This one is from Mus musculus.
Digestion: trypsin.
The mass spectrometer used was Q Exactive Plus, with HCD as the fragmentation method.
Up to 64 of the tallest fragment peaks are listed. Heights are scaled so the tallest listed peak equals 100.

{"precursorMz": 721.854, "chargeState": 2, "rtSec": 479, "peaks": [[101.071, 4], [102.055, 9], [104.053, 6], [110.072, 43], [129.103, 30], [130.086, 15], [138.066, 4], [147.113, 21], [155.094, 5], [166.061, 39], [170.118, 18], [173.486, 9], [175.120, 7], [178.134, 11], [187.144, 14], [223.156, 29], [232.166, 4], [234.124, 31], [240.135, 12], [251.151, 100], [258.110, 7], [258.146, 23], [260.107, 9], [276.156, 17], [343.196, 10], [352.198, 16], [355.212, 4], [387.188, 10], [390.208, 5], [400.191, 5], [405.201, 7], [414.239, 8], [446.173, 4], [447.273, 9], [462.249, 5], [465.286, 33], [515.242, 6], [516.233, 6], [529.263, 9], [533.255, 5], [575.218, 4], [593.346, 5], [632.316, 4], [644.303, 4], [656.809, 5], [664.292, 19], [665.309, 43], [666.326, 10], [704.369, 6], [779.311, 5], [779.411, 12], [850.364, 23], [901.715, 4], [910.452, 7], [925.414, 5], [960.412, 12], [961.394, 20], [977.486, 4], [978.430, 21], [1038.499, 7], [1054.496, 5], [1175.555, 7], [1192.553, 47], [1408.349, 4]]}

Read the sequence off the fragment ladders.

A precursor at m/z 721.854 with charge 2+ means a neutral mass of 1441.693 Da.

With water plus a proton (19.018) as the starting point, the y ladder from the C-terminus reads:
y1 147.113: +128.095 = K
y2 276.156: +129.043 = E
y3 405.201: +129.045 = E
y4 533.255: +128.054 = Q
y5 664.292: +131.037 = M
y6 779.311: +115.019 = D
y7 850.364: +71.053 = A
y8 978.430: +128.066 = Q
y 1192.553: +214.123 = a gap consistent with L/I + T
MH+ minus the last y ion: 250.15 = a gap consistent with H + L/I

b series, N-terminal end first, starting from the mass of a proton (1.007):
b2 251.151: +250.144 = a gap consistent with H + L/I
b 465.286: +214.135 = a gap consistent with L/I + T
b 593.346: +128.060 = Q
b 779.411: +186.065 = a gap consistent with W, or A + D, or E + G
b 910.452: +131.041 = M
b 1038.499: +128.047 = Q
End of the b ladder to MH+ - H2O: 386.19 = residues left unassigned

The steps fix <gap 250.144><gap 214.135>QADMQEEK, where a mass stands for residues that they leave open.

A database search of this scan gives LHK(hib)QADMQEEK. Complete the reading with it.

Gap 250.144 -> LH (250.143)
Gap 214.135 -> K(hib) (214.132)
Its calculated mass is 1441.687 Da, and the precursor gives 1441.693.

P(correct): 90%
Peaks accounted for: {"b2+": 251.15, "y9+": 1192.55, "imm H": 110.07, "y10++": 665.31, "b3+": 465.29, "y1-H2O+": 129.10, "a2+": 223.16, "y7+": 850.36, "y2-H2O+": 258.15, "y1+": 147.11, "y8+": 978.43, "y8-NH3+": 961.39, "y5+": 664.29, "y2+": 276.16, "internal HK(hib)": 352.20, "y1-NH3+": 130.09, "y8-H2O+": 960.41, "b6+": 779.41, "y3-H2O+": 387.19, "internal K(hib)Q": 343.20, "internal K(hib)QAD": 529.26, "b3-H2O+": 447.27, "internal MQ": 260.11, "imm E": 102.06, "internal K(hib)QA": 414.24, "b7+": 910.45, "internal QE": 258.11, "b8+": 1038.50, "y3+": 405.20, "y4-H2O+": 515.24, "imm M": 104.05, "y4-NH3+": 516.23, "y4+": 533.26, "y6+": 779.31, "b4+": 593.35, "b6++": 390.21, "internal QADM": 446.17, "imm Q": 101.07}